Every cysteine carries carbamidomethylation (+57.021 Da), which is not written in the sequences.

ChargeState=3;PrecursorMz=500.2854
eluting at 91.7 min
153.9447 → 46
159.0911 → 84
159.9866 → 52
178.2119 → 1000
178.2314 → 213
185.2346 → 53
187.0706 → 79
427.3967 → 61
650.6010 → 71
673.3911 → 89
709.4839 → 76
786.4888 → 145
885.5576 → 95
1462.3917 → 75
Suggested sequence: AGEGLWVILHLYK (confidence 0.90)
Elemental formula: C73H111N17O17; Calculated monoisotopic mass: 1497.8344 Da; Precursor mass error: -0.0 ppm; Share of listed intensity explained: 19%; Backbone bonds with an ion: 3 of 12; Species: Homo sapiens; Measured neutral mass: 1497.834 Da; Residues whose order the peaks leave open: A1-W6, L9-K13
Peaks accounted for: y(5) = 673.3911; y(6) = 786.4888; y(7) = 885.5576; imm W = 159.0911

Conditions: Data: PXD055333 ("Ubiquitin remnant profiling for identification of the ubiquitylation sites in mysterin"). Sample origin: Homo sapiens. Recorded for this sample: strain: HEK293T; material: cells; extract: K-ε-GG ubiquitin remnant peptide enrichment. The digestion used trypsin. Tandem mass spectra were obtained on Orbitrap Fusion Lumos by means of HCD fragmentation.